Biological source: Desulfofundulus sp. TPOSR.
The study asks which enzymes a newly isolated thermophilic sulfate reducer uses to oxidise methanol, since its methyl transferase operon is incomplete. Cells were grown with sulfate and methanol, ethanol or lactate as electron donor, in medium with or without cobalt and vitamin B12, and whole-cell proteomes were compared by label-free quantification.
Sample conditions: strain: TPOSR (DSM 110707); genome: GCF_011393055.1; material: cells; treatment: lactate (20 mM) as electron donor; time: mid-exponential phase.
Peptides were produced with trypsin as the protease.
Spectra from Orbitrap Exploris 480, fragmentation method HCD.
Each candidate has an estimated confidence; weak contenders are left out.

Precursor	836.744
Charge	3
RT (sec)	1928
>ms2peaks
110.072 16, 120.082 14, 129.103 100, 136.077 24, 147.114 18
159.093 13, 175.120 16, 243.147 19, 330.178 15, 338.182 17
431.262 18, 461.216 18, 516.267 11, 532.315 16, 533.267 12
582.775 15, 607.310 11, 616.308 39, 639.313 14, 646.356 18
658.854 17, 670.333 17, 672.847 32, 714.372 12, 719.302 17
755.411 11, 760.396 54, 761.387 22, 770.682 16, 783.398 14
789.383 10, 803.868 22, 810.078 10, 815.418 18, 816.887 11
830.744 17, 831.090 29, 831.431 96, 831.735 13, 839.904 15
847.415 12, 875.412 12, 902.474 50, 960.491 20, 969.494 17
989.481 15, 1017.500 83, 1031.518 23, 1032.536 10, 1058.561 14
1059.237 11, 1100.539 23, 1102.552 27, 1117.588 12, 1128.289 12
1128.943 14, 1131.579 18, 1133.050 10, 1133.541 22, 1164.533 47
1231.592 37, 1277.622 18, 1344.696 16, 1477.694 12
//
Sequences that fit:
1) GGKSMEEKLAAEIM(+15.99)DAANNTGGAVK (very high)
PTMs: oxidation on M14; Formula: C102H174N30O39S2; Theoretical neutral mass: 2507.1996 Da; Protein: Small ribosomal subunit protein uS7 (rpsG, A0A1M6LYQ8)
Peak annotations: 129.10 -> y1-18 | 147.11 -> y1 | 243.15 -> b3 | 330.18 -> b4 | 431.26 -> y5 | 461.22 -> b5 | 516.27 -> b10(2+) | 532.32 -> y6 | 582.78 -> y12(2+) | 607.31 -> y13-64(2+) | 616.31 -> b12(2+) | 639.31 -> y13(2+) | 646.36 -> y7 | 672.85 -> b13(2+) | 719.30 -> b7 | 760.40 -> y8 | 803.87 -> b15(2+) | 830.74 -> parent-18(3+) | 831.43 -> y9 | 902.47 -> y10 | 960.49 -> b9 | 1017.50 -> y11 | 1031.52 -> b10 | 1100.54 -> y12-64 | 1102.55 -> b11 | 1133.54 -> y22(2+) | 1164.53 -> y12 | 1231.59 -> b12 | 1277.62 -> y13 | 1344.70 -> b13 | 1477.69 -> y15
Further peaks fit a co-eluting peptide: ISHMLYDEGQGYFWIHTAGER [z=3] - 175.12 -> y1 | 338.18 -> b3 | 533.27 -> y5 | 670.33 -> y6 | 969.49 -> y8